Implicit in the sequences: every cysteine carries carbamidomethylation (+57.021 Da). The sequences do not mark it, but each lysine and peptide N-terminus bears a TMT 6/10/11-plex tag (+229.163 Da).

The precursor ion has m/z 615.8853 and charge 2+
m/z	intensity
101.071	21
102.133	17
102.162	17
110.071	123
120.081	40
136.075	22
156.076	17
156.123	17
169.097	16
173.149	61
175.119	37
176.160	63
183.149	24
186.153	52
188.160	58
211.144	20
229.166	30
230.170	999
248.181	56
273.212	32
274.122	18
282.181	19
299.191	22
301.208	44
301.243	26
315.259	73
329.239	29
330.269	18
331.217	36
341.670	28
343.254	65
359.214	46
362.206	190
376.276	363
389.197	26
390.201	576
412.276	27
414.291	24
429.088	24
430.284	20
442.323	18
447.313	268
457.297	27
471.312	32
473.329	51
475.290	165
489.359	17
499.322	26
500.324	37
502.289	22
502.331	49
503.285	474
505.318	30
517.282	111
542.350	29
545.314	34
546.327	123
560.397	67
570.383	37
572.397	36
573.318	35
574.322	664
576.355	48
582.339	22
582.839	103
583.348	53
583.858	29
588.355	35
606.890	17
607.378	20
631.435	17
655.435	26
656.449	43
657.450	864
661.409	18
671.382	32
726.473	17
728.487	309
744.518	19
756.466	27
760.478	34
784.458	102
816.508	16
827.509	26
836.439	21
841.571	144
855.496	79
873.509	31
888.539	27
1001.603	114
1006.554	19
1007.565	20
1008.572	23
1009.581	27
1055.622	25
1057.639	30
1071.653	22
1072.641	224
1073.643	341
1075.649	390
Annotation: 376.276 -> y1 +K | 473.329 -> y2 +P | 657.450 -> y4 +AL | 728.487 -> y5 +A | 841.571 -> y6 +L | 390.201 -> b1 +C | 503.285 -> b2 +L | 574.322 -> b3 +A | 855.496 -> b6 +ALP | 362.206 -> a1 | 475.290 -> a2 | 546.327 -> a3 | 607.378 -> precursor-NH3^2+ | 183.149 -> LP-CO internal | 211.144 -> LP internal | 282.181 -> ALP internal | 230.170 -> whole tag
Match: CLAALPK
Posterior probability: 85%
Alternatives: none of these 15%
Modifications: only the fixed ones | Elemental formula: C50[13C]8H101N11[15N]2O13S | Calculated mass: 1229.7572 Da | Precursor error: -0.9 ppm | Cleavages seen: 5 of 6 | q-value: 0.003 | From protein: Supervillin (Svil, A0A8I6GFU3) | Protein positions: 64-70 | Species: Rattus norvegicus | Precursor neutral mass: 1229.756 Da | Order not shown by the fragments: A4-L5

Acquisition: Organism: Rattus norvegicus. Conditions of this sample: strain: INS-1E; material: cell lysate; medium: Krebs-Ringer bicarbonate HEPES buffer; multiplexed conditions: high glucose 16.7 mM and low glucose 2.5 mM at 5, 30 and 60 min. The sample was digested using trypsin. Source instrument: LTQ Orbitrap Elite.